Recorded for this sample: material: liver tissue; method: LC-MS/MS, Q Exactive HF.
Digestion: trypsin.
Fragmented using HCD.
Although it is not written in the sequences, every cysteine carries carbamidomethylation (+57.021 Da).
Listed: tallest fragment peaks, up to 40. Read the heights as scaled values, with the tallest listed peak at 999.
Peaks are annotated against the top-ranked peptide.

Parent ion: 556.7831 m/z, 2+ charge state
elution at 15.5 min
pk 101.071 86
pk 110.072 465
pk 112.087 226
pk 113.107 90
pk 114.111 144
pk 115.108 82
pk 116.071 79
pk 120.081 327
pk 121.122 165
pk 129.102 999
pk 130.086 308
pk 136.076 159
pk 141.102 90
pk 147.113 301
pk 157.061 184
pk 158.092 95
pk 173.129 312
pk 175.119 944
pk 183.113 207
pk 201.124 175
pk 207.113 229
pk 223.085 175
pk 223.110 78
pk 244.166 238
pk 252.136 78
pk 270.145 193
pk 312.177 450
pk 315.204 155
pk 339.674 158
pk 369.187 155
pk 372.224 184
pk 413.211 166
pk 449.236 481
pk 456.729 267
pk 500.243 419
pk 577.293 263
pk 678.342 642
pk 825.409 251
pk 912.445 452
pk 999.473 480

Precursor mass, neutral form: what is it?
With 1.00728 as the proton mass, (m/z − 1.00728) × 2 = 1111.552 Da.

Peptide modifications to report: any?
No, none.

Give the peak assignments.
y1 = 175.119, y2 = 312.177, y3 = 449.236, y4 = 577.293, y5 = 678.342, y5++ = 339.674, y6 = 825.409, y6++ = 413.211, y7 = 912.445, y7++ = 456.729, y8 = 999.473, y8++ = 500.243, b2 = 201.124, y1-NH3 = 158.092, b2-H2O = 183.113, b3-H2O = 270.145, a2 = 173.129, imm. Q = 101.071, imm. H = 110.072, imm. R-NH3 = 112.087, imm. F = 120.081

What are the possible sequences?
LSSFTQHHR (99%)

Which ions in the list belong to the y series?
y1, y2, y3, y4, y5, y6, y7 and y8.

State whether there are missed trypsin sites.
None were missed.

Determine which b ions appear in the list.
b2.

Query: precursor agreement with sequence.
Using the theoretical m/z of 556.7834, one obtains an error of -0.6 ppm.